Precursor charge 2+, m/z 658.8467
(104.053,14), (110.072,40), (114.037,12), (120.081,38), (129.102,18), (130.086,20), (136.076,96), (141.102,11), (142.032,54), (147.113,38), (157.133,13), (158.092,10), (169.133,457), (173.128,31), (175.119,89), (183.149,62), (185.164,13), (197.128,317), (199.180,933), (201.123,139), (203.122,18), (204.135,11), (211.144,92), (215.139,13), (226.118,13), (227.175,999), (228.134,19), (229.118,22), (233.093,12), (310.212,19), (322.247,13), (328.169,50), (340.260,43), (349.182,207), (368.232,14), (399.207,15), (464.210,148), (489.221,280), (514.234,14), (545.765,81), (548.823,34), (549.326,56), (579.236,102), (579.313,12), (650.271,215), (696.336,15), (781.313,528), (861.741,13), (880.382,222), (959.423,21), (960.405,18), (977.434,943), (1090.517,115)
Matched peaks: 104.053 = M immonium; 158.092 = y1-NH3+; 169.133 = internal-PV-CO; 175.119 = y1+; 183.149 = internal-LP-CO; 197.128 = internal-PV; 199.180 = a2+; 211.144 = internal-LP; 227.175 = b2+; 310.212 = internal-LPV; 322.247 = b3-H2O+; 328.169 = internal-PVM; 340.260 = b3+; 349.182 = y3+; 399.207 = internal-PVMA; 464.210 = y4+; 489.221 = y9++; 514.234 = internal-PVMAD; 545.765 = y10++; 579.236 = y5+; 650.271 = y6+; 781.313 = y7+; 880.382 = y8+; 959.423 = y9-H2O+; 960.405 = y9-NH3+; 977.434 = y9+; 1090.517 = y10+
Putative peptide: LILPVMADDSSR
Reliability: 0.99
PTMs: none
Formula: C56H97N15O19S
Monoisotopic mass: 1315.6806 Da
Precursor error: -1.3 ppm
Intensity explained: 89%
Bond coverage: 9 of 11
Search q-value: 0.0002
Protein: ParA family protein (A8D33_23720, A0A3V7DK01)
Residues: 184-195
Organism: Salmonella enterica
Residues whose order the peaks leave open: none

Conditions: The sample derives from Salmonella enterica subsp. enterica serovar Cerro. Pull-down of proteins from Salmonella enterica serovar Cerro 87 lysate using biotinylated DNA probes with or without phosphorothioate (PT) modification. The design compares proteins bound to the PT-modified probe (B12) with those bound to the non-PT probe (B34), which has the same sequence. The peptides come from proteins digested with trypsin. Spectra were acquired on Q Exactive.